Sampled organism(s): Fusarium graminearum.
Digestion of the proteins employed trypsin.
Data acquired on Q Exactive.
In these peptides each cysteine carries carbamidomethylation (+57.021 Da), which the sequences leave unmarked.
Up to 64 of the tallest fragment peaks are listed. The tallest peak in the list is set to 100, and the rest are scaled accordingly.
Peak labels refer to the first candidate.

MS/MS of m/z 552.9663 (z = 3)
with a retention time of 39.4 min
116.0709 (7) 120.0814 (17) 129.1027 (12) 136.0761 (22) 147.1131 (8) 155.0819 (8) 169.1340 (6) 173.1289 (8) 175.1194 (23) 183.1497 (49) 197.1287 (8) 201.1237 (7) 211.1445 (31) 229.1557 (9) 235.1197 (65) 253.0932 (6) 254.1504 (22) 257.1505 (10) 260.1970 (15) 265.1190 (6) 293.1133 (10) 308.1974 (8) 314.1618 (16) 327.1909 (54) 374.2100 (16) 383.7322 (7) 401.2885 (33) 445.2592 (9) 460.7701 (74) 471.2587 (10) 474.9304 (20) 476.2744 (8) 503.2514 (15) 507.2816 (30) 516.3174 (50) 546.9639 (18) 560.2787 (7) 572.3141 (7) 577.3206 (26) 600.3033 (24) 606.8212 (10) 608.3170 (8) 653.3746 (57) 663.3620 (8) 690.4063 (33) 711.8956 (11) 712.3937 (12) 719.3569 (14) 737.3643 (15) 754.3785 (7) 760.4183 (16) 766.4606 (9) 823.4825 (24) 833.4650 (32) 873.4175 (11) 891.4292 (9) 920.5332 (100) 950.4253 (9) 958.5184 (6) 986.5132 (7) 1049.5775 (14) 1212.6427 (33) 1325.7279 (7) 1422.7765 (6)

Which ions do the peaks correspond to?
175.1194: y1 +R, 401.2885: y3 +II, 516.3174: y4 +D, 653.3746: y5 +H, 327.1909: y5²⁺, 766.4606: y6 +L, 383.7322: y6²⁺, 823.4825: y7 +G, 920.5332: y8 +P, 460.7701: y8²⁺, 1049.5775: y9 +E, 1212.6427: y10 +Y, 606.8212: y10²⁺, 1325.7279: y11 +I, 663.3620: y11²⁺, 1422.7765: y12 +P, 711.8956: y12²⁺, 474.9304: y12³⁺, 760.4183: y13²⁺ +P, 507.2816: y13³⁺, 235.1197: b2 +HP, 445.2592: b4 +PI, 608.3170: b5 +Y, 737.3643: b6 +E, 891.4292: b8 +PG, 314.1618: b3-H2O, 719.3569: b6-H2O, 873.4175: b8-H2O, 986.5132: b9-H2O, 546.9639: prec-H2O³⁺, 155.0819: internal PG, 183.1497: internal PI-CO, 211.1445: internal PI, 253.0932: internal HD, 265.1190: internal YE-CO, 293.1133: internal YE, 308.1974: internal PPI, 374.2100: internal PIY, 471.2587: internal PPIY, 503.2514: internal PIYE, 600.3033: internal PPIYE, 136.0761: immonium Y, 712.3937: y12²⁺ iso1

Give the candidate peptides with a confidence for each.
{"HPPIYEPGLHDIIR": 0.99}